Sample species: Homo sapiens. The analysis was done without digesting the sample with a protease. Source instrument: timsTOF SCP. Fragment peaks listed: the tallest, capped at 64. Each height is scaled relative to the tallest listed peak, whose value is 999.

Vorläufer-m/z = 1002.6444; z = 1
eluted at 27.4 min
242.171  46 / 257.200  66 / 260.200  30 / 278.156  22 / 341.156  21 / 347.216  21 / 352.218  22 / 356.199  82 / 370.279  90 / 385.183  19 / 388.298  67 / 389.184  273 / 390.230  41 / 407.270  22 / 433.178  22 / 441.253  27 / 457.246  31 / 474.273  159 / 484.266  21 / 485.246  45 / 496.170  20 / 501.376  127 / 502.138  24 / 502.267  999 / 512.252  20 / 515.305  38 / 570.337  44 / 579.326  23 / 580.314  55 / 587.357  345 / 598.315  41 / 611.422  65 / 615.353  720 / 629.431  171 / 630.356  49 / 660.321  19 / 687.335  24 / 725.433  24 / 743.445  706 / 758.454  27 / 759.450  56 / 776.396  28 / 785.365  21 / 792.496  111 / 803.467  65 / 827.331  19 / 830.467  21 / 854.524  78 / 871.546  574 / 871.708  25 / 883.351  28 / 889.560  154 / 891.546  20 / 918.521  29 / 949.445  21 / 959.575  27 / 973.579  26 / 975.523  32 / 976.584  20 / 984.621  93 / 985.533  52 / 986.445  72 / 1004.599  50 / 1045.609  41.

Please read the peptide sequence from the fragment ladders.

For the precursor at m/z 1002.6444 in charge state 1+, the neutral mass is 1001.637 Da.

Stepping through the y ions from the C-terminus, beginning from water plus a proton (19.018):
y2 260.200: +241.182 = a gap (could be K + L/I, in either order)
y3 388.298: +128.098 = K
y4 501.376: +113.078 = L/I
y5 629.431: +128.055 = Q
y6 792.496: +163.065 = Y
y7 889.560: +97.064 = P
From the last y ion to the intact peptide (MH+): 113.08 = L/I

The b series goes from the N-terminus, and its starting value is a proton (1.007):
b 502.267: +501.260 = a gap (residues unknown)
b 615.353: +113.086 = L/I
b 743.445: +128.092 = K
b 871.546: +128.101 = K
Last b ion to whole peptide (MH+, less water): 113.09 = L/I

matched_peptide = LPYQIKKI; calculated_mass = 1001.627 Da. Telling L from I takes more than these masses.

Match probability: 99%
Identified fragments: {"260.200": "y2", "388.298": "y3", "501.376": "y4", "629.431": "y5", "792.496": "y6", "889.560": "y7", "502.267": "b4", "615.353": "b5", "743.445": "b6", "871.546": "b7", "370.279": "y3-18", "484.266": "b4-18", "485.246": "b4-17", "598.315": "b5-17", "725.433": "b6-18", "854.524": "b7-17", "474.273": "a4", "587.357": "a5", "984.621": "precursor-18", "257.200": "KK internal", "389.184": "PYQ internal", "630.356": "PYQIK internal", "758.454": "PYQIKK internal"}